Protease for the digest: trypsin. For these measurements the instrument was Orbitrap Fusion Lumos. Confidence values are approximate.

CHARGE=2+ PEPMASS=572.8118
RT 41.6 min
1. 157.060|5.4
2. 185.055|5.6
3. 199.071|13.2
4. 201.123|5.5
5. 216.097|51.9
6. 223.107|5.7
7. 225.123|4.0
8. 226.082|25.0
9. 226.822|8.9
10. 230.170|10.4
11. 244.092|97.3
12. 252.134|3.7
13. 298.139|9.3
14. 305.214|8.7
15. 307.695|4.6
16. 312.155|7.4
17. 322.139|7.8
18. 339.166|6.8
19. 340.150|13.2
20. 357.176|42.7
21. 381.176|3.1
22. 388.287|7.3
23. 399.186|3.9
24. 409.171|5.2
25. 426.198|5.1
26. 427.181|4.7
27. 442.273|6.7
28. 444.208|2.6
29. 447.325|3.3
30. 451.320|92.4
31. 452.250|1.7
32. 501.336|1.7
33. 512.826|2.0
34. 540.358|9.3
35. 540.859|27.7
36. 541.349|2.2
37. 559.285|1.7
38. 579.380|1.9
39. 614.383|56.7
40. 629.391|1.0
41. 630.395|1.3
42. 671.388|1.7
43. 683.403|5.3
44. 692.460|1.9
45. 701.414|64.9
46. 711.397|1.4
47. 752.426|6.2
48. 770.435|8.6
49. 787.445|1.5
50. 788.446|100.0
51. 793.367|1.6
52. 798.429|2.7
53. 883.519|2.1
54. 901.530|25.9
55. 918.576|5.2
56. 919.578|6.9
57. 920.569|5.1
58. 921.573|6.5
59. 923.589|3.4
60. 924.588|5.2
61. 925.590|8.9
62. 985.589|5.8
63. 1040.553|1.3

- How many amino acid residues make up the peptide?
  It contains 7 residues.

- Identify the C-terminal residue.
  Lysine, i.e. K.

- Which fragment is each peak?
  m/z 451.320: y1
m/z 614.383: y2
m/z 701.414: y3
m/z 788.446: y4
m/z 901.530: y5
m/z 244.092: b2
m/z 357.176: b3
m/z 444.208: b4
m/z 683.403: y3-H2O
m/z 770.435: y4-H2O
m/z 883.519: y5-H2O
m/z 226.082: b2-H2O
m/z 339.166: b3-H2O
m/z 340.150: b3-NH3
m/z 426.198: b4-H2O
m/z 427.181: b4-NH3
m/z 216.097: a2
m/z 201.123: LS internal
m/z 305.214: tag ion

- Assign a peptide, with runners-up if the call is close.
  NELSSYK(+304.21)
How sure: 0.99

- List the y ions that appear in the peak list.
  y1, y2, y3, y4 and y5.